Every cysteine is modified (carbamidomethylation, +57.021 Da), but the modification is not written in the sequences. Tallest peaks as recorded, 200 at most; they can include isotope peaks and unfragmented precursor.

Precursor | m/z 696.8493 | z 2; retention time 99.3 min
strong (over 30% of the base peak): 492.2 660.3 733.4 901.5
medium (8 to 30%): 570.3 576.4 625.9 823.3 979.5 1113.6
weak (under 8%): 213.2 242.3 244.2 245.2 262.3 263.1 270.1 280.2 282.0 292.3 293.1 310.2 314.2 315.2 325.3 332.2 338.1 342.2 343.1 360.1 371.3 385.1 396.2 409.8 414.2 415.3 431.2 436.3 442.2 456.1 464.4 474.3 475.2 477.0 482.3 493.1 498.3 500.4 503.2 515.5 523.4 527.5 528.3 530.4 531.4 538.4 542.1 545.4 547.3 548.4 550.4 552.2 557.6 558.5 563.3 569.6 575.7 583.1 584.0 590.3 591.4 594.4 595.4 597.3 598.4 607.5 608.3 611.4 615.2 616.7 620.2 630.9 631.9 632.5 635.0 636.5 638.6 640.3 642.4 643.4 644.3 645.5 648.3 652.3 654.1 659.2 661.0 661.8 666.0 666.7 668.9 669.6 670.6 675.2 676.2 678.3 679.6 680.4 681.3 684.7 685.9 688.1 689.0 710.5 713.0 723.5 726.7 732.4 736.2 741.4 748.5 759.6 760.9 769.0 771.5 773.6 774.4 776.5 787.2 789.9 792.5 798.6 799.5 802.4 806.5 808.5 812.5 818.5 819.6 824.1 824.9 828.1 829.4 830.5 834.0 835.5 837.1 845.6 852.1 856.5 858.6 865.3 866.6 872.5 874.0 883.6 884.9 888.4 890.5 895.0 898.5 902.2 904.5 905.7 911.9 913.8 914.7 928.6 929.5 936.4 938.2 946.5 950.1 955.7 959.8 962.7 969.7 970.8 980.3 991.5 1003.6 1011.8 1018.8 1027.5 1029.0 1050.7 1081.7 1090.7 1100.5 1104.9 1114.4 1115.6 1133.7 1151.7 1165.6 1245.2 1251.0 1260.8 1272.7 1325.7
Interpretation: [Carbamyl]-VVTARYPAPDFN
Certainty: 0.90
Not ruled out: -
Formula: C63H93N17O19; Precursor error: +0.5 ppm; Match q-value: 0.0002; Source protein: Malonate-semialdehyde dehydrogenase (iolA, P42412); Residues: 476-487; Species: Bacillus subtilis; Precursor neutral mass: 1391.684 Da
Assignments: y4 = 492.2 | y5 = 563.3 | y6 = 660.3 | y7 = 823.3 | y8 = 979.5 | y10 = 1151.7 | y10(2+) = 576.4 | y11(2+) = 625.9 | b5 = 570.3 | b6 = 733.4 | b7 = 830.5 | b8 = 901.5 | b10 = 1113.6 | b11 = 1260.8 | b11(2+) = 630.9 | y4-17 = 475.2 | y6-18 = 642.4 | b4-18 = 396.2 | p-18(2+) = 688.1 | y4+i = 493.1 | y7+i = 824.1 | y8+i = 980.3 | b10+i = 1114.4

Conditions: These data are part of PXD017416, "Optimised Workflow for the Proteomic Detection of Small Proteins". The sample analysed here came from Bacillus subtilis subsp. subtilis str. 168. Protease for the digest: trypsin. The peptide ions were fragmented by CID. MS2 resolution: low (0.5 m/z tolerance).